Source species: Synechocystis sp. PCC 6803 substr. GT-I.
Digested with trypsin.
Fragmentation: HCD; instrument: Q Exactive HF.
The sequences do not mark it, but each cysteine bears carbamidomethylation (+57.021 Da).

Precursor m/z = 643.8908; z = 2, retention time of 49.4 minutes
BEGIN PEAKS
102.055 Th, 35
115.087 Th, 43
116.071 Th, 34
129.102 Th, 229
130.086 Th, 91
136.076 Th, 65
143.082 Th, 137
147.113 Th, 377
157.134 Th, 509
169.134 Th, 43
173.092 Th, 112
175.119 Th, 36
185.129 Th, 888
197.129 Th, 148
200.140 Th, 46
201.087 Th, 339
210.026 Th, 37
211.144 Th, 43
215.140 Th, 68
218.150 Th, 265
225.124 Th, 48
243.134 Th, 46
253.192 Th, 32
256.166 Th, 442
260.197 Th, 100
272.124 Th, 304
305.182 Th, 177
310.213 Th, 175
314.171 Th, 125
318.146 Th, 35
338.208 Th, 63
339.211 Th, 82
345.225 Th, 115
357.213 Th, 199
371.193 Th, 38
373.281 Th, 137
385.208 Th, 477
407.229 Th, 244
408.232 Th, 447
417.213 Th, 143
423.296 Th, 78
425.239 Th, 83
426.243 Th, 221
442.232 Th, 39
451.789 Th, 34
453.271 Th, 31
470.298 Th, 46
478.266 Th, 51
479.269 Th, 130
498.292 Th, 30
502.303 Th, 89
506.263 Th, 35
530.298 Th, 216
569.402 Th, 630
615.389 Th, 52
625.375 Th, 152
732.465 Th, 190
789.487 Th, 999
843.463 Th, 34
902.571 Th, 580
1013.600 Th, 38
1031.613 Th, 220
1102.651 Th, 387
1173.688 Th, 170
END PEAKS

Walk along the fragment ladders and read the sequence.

Precursor m/z 643.8908, charge 2+, neutral mass 1285.767 Da.

y ladder, read from the C-terminal end, beginning with water plus a proton (19.018):
y1 147.113: +128.095 = K
y2 260.197: +113.084 = L/I
y3 373.281: +113.084 = L/I
y5 569.402: +196.121 = a gap that fits P + V (order open)
y6 732.465: +163.063 = Y
y7 789.487: +57.022 = G
y8 902.571: +113.084 = L/I
y9 1031.613: +129.042 = E
y10 1102.651: +71.038 = A
y11 1173.688: +71.037 = A
From the last y ion up to MH+: 113.09 = L/I

b series from the N-terminal end, starting value H+ (1.007):
b2 185.129: +184.122 = a gap that fits A + L/I (order open)
b3 256.166: +71.037 = A
b4 385.208: +129.042 = E
b5 498.292: +113.084 = L/I

That gives LAAELGY[196.121 Da]LLK; these steps do not settle the rest. L stands for leucine or isoleucine, which have the same mass.

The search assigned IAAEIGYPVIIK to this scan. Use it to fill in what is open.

196.121: PV, 196.121 by calculation
The peptide's calculated mass is 1285.765 Da.

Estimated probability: 0.99
Fragment matches:
- y1 +K, 147.113
- y2 +I, 260.197
- y3 +I, 373.281
- y5 +PV, 569.402
- y6 +Y, 732.465
- y7 +G, 789.487
- y8 +I, 902.571
- y8^2, 451.789
- y9 +E, 1031.613
- y10 +A, 1102.651
- y11 +A, 1173.688
- b2 +IA, 185.129
- b3 +A, 256.166
- b4 +E, 385.208
- b5 +I, 498.292
- y1-H2O, 129.102
- y1-NH3, 130.086
- y9-H2O, 1013.600
- a2, 157.134
- a4, 357.213
- a5, 470.298
- int AA-CO, 115.087
- int AA, 143.082
- int PV-CO, 169.134
- int AE-CO, 173.092
- int PV, 197.129
- int AE, 201.087
- int EI-CO, 215.140
- int EI-H2O, 225.124
- int EI, 243.134
- int AAE, 272.124
- int PVI, 310.213
- int AEI, 314.171
- int GYP, 318.146
- int AEIG, 371.193
- int GYPV, 417.213
- int PVII, 423.296
- imm E, 102.055
- imm Y, 136.076